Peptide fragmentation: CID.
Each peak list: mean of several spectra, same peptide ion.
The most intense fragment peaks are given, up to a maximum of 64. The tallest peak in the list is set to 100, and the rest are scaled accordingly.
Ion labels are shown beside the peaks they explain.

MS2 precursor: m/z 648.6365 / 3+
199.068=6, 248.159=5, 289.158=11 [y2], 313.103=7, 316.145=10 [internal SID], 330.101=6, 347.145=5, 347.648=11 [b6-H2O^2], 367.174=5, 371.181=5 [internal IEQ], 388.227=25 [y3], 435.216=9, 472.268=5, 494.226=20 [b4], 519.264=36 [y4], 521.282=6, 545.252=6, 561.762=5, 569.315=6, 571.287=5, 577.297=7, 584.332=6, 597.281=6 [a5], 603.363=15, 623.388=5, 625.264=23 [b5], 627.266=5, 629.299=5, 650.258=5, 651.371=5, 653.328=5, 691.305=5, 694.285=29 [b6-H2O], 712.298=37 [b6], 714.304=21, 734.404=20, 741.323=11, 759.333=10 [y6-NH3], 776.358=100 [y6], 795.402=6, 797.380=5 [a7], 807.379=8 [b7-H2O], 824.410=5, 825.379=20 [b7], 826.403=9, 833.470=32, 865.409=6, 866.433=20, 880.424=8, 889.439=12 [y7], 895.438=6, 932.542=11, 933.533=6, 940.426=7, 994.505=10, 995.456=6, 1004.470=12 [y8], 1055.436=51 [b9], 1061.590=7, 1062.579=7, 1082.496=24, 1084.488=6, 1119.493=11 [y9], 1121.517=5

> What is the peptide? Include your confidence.
HIDQMSIDDIEQMVNR
Estimated confidence: 99%
Other possibilities: none close

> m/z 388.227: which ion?
At m/z 388.227 the ion is y3, which denotes the last 3 residues (VNR), charge 1+.